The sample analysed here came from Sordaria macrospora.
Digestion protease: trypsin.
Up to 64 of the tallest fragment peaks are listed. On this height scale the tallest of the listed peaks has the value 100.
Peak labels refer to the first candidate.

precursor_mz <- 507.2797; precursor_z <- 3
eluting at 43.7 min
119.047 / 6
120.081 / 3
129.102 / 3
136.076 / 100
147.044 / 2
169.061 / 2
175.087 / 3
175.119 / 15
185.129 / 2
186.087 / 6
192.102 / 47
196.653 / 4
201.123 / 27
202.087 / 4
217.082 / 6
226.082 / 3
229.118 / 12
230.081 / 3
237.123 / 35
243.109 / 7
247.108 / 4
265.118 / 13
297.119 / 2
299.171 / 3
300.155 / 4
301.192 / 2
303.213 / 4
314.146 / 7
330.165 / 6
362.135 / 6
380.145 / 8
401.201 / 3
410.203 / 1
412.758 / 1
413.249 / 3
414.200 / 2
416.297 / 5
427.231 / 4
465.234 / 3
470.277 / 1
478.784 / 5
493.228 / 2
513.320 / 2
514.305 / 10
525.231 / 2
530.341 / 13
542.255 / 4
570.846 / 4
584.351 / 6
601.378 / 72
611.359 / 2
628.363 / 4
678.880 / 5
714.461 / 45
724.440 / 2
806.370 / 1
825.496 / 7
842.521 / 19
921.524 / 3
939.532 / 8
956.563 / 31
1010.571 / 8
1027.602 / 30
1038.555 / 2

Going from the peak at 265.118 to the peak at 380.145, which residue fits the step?
With a residue mass of 115.027, aspartate (D) matches the gap of 115.027.

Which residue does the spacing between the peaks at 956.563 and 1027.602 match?
Measured gap 71.039 versus residue mass 71.037: a match to alanine (A).

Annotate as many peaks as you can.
[(175.12, "y1 +R"), (303.21, "y2 +K"), (416.30, "y3 +L"), (530.34, "y4 +N"), (601.38, "y5 +A"), (301.19, "y5 2+"), (714.46, "y6 +I"), (842.52, "y7 +Q"), (956.56, "y8 +N"), (478.78, "y8 2+"), (1027.60, "y9 +A"), (514.31, "y9 2+"), (570.85, "y10 2+ +I"), (628.36, "y11 2+ +D"), (678.88, "y12 2+ +T"), (265.12, "b2 +YT"), (380.15, "b3 +D"), (493.23, "b4 +I"), (806.37, "b7 +ANQ"), (584.35, "y5-NH3"), (825.50, "y7-NH3"), (413.25, "y7-NH3 2+"), (939.53, "y8-NH3"), (1010.57, "y9-NH3"), (247.11, "b2-H2O"), (362.14, "b3-H2O"), (237.12, "a2"), (465.23, "a4"), (185.13, "int. IA"), (186.09, "int. AN"), (201.12, "int. DI-CO"), (217.08, "int. TD"), (229.12, "int. DI"), (243.11, "int. NQ"), (299.17, "int. IAN"), (300.16, "int. DIA"), (314.15, "int. ANQ"), (330.17, "int. TDI"), (401.20, "int. TDIA"), (414.20, "int. DIAN"), (427.23, "int. IANQ"), (136.08, "imm(Y)")]

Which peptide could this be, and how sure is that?
* YTDIANQIANLKR - very strong

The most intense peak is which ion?
Assignment for m/z 136.076: imm(Y), i.e. the immonium ion of tyrosine.

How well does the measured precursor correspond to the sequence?
Calculated m/z 507.2791 implies an error of +1.2 ppm.

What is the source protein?
FACT complex subunit (SMACR_03231, A0A8S8ZZT4), residues 444 to 456.

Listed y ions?
y1, y2, y3, y4, y5, y6, y7, y8, y9, y10, y11 and y12.